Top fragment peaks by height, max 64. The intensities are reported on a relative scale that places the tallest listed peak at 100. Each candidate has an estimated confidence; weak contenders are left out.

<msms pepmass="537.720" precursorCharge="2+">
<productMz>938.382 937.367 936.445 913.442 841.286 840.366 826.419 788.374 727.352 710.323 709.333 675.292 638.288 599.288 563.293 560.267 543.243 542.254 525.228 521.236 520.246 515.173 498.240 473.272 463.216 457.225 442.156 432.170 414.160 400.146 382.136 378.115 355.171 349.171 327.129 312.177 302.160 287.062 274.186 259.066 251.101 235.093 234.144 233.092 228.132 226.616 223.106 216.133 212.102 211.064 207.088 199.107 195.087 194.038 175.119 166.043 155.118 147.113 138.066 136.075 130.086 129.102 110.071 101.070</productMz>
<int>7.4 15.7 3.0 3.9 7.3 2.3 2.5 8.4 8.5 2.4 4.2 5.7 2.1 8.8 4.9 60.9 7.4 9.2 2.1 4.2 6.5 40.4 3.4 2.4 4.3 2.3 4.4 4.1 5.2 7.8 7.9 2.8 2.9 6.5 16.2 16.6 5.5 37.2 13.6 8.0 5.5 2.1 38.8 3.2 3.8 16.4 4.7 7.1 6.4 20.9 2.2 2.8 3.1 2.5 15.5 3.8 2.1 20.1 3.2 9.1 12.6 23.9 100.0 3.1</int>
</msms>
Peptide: HC(+45.99)IDPNDSK - near certain, 99%
Modifications: methylthio (MMTS) blocking on C2; Intensity explained: 69%; Bond coverage: 8 of 8; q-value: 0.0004; Protein match: Prostaglandin E synthase 3 (PTGES3, Q15185); Location: 57-65; Protein's organism: Homo sapiens; Termini: one end was not made by the enzyme; Residues whose order the peaks leave open: none
Fragment ions: 110.071 [imm. H], 129.102 [y1-H2O], 130.086 [y1-NH3], 147.113 [y1], 212.102 [internal PN], 216.133 [y2-H2O], 223.106 [y4-H2O^2+], 234.144 [y2], 259.066 [a2], 287.062 [b2], 327.129 [internal DPN], 349.171 [y3], 378.115 [internal C(+45.99)ID], 382.136 [b3-H2O], 400.146 [b3], 414.160 [internal PNDS], 442.156 [internal DPND], 463.216 [y4], 515.173 [b4], 542.254 [y5-H2O], 543.243 [y5-NH3], 560.267 [y5], 675.292 [y6], 788.374 [y7], 841.286 [b7], 937.367 [y8]

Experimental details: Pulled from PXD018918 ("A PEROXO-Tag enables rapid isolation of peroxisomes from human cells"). Species sampled: Homo sapiens. Sample conditions: strain: HEK293T; material: whole-cell lysate; extract: none (whole-cell digest); pool: Control-PEROXO and HA-PEROXO cells combined, high pH fractionated. Protease for the digest: trypsin. Tandem mass spectra were obtained on Q Exactive HF-X.